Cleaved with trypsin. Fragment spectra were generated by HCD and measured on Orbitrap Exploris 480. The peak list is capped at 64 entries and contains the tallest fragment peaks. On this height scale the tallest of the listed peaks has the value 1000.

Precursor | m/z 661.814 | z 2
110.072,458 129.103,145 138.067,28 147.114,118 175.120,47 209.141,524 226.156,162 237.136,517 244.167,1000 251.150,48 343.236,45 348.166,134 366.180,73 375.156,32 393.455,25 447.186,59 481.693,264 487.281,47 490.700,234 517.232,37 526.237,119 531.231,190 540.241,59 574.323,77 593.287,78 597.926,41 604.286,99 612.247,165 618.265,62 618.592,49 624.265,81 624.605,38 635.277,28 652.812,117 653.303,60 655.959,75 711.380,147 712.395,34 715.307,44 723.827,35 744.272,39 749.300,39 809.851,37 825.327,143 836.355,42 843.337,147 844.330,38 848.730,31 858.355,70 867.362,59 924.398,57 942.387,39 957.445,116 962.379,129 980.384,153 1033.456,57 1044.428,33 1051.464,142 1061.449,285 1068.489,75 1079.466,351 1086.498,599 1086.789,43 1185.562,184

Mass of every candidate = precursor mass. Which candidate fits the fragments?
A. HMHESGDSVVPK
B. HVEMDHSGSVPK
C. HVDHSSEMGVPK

B, namely HVEMDHSGSVPK. Matched b and y fragment ions: 9 for A, 20 for B and 11 for C.

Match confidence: 99%
Assignments: 110.072 immonium H, 129.103 y1-H2O, 147.114 y1, 209.141 a2, 226.156 y2-H2O, 237.136 b2, 244.167 y2, 343.236 y3, 348.166 b3-H2O, 366.180 b3, 375.156 b6^2, 447.186 b8^2, 481.693 b9-H2O^2, 487.281 y5, 490.700 b9^2, 531.231 b10-H2O^2, 540.241 b10^2, 574.323 y6, 593.287 y11^2, 612.247 b5, 652.812 p-H2O^2, 653.303 p-NH3^2, 711.380 y7, 749.300 b6, 957.445 y9, 962.379 b9-H2O, 980.384 b9, 1051.464 a10, 1061.449 b10-H2O, 1068.489 y10-H2O, 1079.466 b10, 1086.498 y10, 1185.562 y11